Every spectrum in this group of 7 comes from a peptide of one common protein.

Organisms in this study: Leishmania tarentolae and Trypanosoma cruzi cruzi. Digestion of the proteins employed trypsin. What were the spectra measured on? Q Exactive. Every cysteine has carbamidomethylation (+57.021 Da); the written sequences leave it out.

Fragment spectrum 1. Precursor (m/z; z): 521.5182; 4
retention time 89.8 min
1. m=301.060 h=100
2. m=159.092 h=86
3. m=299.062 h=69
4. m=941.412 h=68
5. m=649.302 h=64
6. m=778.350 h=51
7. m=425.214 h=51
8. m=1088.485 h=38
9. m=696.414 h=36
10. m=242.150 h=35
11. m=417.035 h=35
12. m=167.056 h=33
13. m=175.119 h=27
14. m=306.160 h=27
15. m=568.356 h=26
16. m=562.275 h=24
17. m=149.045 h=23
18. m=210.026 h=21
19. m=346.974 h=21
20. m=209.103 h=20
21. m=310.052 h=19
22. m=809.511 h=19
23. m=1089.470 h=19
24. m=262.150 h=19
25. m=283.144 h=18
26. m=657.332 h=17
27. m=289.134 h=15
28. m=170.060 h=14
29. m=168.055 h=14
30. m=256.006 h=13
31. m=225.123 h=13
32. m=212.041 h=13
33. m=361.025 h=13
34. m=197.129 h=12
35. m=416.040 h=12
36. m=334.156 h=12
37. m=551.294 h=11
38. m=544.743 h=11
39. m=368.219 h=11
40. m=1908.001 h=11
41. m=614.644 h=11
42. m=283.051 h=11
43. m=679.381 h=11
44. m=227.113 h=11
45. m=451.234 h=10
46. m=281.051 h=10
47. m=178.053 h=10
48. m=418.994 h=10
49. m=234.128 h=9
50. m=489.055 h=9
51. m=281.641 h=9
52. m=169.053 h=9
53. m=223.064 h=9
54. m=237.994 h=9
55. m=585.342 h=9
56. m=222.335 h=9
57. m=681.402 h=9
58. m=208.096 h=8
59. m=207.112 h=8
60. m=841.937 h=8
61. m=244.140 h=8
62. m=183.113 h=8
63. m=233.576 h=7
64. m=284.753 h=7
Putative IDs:
1. IQSRPVKWFYESHYSR	high
Fragment matches:
immonium W	159.092
y1	175.119
int PV	197.129
b2-NH3	225.123
b2	242.150
y2-H2O	244.140
y2	262.150
y4++	281.641
int WF-CO	306.160
int WF	334.156
y3	425.214
y8++	544.743
y4	562.275
y14+++	614.644
y5	649.302
y15+++	657.332
b6	681.402
y6	778.350
b7	809.511
y7	941.412
y8	1088.485

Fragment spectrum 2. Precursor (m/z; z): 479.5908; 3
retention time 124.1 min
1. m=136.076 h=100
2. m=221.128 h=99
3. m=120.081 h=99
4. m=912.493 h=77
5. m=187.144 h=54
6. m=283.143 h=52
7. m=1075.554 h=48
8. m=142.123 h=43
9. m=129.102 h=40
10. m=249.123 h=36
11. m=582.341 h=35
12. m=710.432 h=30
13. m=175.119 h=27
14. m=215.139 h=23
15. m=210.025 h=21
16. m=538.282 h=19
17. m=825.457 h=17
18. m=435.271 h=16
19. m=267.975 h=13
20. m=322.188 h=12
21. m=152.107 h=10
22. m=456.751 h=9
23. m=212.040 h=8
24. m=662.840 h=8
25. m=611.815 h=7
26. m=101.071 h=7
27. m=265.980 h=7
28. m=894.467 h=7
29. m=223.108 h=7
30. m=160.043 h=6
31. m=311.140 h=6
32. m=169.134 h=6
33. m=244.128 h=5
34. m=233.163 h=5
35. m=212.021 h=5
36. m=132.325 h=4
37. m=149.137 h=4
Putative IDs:
1. ITFYSDKFLFR	high
Fragment matches:
immonium F	120.081
immonium Y	136.076
y1	175.119
a2	187.144
b2	215.139
int TF-CO	221.128
int DK	244.128
int TF	249.123
int FY-CO	283.143
int FY	311.140
y2	322.188
y3	435.271
y7++	456.751
y8++	538.282
y4	582.341
y9++	611.815
y5	710.432
y6	825.457
y7	912.493
y8	1075.554

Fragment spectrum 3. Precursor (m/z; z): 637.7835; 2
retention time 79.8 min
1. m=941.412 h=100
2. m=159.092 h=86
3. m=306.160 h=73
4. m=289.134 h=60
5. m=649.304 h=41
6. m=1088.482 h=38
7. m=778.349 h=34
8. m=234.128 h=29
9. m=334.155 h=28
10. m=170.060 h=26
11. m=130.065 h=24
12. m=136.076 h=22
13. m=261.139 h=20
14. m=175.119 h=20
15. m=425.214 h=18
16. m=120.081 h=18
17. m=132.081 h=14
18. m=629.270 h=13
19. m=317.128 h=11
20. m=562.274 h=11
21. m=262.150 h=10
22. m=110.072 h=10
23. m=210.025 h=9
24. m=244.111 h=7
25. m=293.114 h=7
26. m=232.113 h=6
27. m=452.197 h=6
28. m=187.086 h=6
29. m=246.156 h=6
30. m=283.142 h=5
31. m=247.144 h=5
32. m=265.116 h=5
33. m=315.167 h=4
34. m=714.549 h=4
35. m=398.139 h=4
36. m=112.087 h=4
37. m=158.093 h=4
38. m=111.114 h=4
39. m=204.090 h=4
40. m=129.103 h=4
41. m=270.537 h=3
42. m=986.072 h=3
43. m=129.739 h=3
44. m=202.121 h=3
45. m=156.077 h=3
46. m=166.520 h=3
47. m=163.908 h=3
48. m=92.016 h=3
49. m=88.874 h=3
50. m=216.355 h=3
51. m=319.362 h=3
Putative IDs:
1. WFYESHYSR	high
Fragment matches:
immonium H	110.072
immonium R-NH3	112.087
immonium F	120.081
immonium Y	136.076
y1-NH3	158.093
immonium W	159.092
y1	175.119
y2	262.150
int YE-CO	265.116
int YE	293.114
a2	306.160
b2	334.155
y3	425.214
y4	562.274
precursor-NH3++	629.270
y5	649.304
y6	778.349
y7	941.412
y8	1088.482

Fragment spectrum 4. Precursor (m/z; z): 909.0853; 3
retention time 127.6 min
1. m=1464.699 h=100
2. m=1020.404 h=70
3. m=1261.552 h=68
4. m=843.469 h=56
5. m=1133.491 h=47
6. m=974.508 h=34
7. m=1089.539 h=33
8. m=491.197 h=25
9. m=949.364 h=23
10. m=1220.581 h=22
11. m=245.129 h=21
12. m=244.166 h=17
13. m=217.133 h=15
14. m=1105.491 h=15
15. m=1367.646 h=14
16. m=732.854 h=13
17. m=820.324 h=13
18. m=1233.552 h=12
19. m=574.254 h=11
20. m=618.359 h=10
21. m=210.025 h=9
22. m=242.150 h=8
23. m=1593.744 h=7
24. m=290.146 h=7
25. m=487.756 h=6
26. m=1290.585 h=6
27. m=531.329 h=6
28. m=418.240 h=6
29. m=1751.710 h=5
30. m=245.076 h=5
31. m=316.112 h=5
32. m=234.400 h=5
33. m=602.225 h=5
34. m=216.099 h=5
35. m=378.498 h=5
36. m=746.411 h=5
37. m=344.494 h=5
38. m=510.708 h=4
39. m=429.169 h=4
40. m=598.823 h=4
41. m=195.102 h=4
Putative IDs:
1. SRSQDMDEALQPFMDMPQSLKDR	high
Fragment matches:
int SQ	216.099
int PF-CO	217.133
int LQ	242.150
int DE	245.076
int PF	245.129
y2	290.146
int DEA	316.112
y3	418.240
y8++	487.756
int PFMD	491.197
b9++	510.708
y4	531.329
b5	574.254
y5	618.359
y12++	732.854
y6	746.411
b7	820.324
y7	843.469
b8	949.364
y8	974.508
b9	1020.404
y9	1089.539
a10	1105.491
b10	1133.491
y10	1220.581
a11	1233.552
b11	1261.552
y11	1367.646
y12	1464.699
b15	1751.710

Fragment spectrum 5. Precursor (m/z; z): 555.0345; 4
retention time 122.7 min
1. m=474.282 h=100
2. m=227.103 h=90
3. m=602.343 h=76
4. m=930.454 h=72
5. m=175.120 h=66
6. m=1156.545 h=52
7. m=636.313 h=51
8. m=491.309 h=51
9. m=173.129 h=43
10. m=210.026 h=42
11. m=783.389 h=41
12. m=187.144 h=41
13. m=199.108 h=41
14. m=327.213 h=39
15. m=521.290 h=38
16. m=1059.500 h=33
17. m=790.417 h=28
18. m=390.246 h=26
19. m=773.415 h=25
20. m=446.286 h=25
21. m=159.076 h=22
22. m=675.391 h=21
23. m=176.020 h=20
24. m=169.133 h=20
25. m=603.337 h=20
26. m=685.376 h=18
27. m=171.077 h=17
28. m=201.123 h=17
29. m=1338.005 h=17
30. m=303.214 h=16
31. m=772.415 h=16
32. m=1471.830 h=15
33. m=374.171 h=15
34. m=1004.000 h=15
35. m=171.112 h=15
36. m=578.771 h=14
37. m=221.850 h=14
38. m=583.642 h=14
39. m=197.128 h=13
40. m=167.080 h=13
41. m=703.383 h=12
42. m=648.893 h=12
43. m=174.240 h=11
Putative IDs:
1. RIGFQTSLGTPEFFDMSKR	high
Fragment matches:
int GT	159.076
int IG	171.112
int SL-CO	173.129
y1	175.120
int TP	199.108
int SL	201.123
int PE	227.103
y2	303.214
b3	327.213
int PEF	374.171
y3	390.246
a4	446.286
b4	474.282
y4	521.290
y9++	578.771
b5	602.343
y5	636.313
a6	675.391
b6-H2O	685.376
b6	703.383
b7-H2O	772.415
y6	783.389
b7	790.417
y7	930.454
y8	1059.500
y9	1156.545

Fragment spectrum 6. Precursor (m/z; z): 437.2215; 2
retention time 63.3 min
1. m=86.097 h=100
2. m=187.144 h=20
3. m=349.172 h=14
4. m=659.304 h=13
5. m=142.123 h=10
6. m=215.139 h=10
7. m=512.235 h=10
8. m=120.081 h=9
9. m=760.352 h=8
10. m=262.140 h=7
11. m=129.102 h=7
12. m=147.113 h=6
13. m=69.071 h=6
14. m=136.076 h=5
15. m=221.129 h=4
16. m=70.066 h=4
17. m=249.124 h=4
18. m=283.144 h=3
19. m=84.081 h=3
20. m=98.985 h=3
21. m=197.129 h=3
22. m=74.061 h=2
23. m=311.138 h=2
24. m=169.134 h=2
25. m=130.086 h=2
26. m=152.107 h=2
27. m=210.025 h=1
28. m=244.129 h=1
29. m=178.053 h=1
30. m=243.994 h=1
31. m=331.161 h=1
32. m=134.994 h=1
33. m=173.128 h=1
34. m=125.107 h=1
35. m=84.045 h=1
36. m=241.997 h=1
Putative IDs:
1. ITFYSDK	high
Fragment matches:
immonium T	74.061
immonium K-NH3	84.081
immonium L/I	86.097
immonium F	120.081
y1-H2O	129.102
y1-NH3	130.086
immonium Y	136.076
y1	147.113
a2	187.144
b2-H2O	197.129
b2	215.139
int TF-CO	221.129
y2-H2O	244.129
int TF	249.124
y2	262.140
int FY-CO	283.144
int FY	311.138
y3-H2O	331.161
y3	349.172
y4	512.235
y5	659.304
y6	760.352

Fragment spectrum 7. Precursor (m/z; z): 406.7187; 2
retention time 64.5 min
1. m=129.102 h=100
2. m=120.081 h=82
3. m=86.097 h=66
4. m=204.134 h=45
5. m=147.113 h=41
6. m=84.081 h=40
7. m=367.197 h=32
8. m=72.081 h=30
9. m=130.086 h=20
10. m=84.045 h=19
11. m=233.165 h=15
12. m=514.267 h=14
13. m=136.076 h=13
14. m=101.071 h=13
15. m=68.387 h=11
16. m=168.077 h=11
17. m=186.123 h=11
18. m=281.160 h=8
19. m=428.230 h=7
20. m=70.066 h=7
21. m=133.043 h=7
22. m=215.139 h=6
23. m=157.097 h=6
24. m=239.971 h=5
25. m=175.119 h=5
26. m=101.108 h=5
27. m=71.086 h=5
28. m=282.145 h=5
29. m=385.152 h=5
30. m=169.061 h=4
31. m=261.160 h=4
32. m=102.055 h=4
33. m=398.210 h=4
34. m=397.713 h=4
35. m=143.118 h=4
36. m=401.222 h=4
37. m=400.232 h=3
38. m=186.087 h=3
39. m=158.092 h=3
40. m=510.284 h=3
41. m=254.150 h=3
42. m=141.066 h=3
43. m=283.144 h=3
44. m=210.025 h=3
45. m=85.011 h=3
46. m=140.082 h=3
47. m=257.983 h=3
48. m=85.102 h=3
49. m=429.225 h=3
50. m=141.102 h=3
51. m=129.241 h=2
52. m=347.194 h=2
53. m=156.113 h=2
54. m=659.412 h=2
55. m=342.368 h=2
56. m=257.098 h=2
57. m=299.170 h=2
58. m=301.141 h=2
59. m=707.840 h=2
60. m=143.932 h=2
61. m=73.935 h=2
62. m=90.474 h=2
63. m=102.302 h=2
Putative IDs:
1. QGLFYGK	high
Fragment matches:
immonium Q-NH3	84.045
immonium K-NH3	84.081
immonium L/I	86.097
a1	101.071
immonium K	101.108
immonium F	120.081
y1-H2O	129.102
y1-NH3	130.086
immonium Y	136.076
y1	147.113
a2	158.092
b2-H2O	168.077
b2-NH3	169.061
b2	186.087
y2-H2O	186.123
y2	204.134
int LF-CO	233.165
int LF	261.160
b3-H2O	281.160
b3-NH3	282.145
b3	299.170
y3	367.197
precursor-H2O++	397.713
precursor-NH3++	398.210
b4-H2O	428.230
y4	514.267

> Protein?
Chromosome passenger complex (CPC) protein INCENP N terminal (LtaPh_3539500, A0A640KUY9, Leishmania tarentolae).

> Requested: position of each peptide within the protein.
SRSQDMDEALQPFMDMPQSLKDR (66-88), RIGFQTSLGTPEFFDMSKR (236-254), QGLFYGK (341-347), ITFYSDK (355-361), ITFYSDKFLFR (355-365), IQSRPVKWFYESHYSR (540-555), WFYESHYSR (547-555).

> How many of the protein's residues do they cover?
13% of the protein: 76 of 604 residues.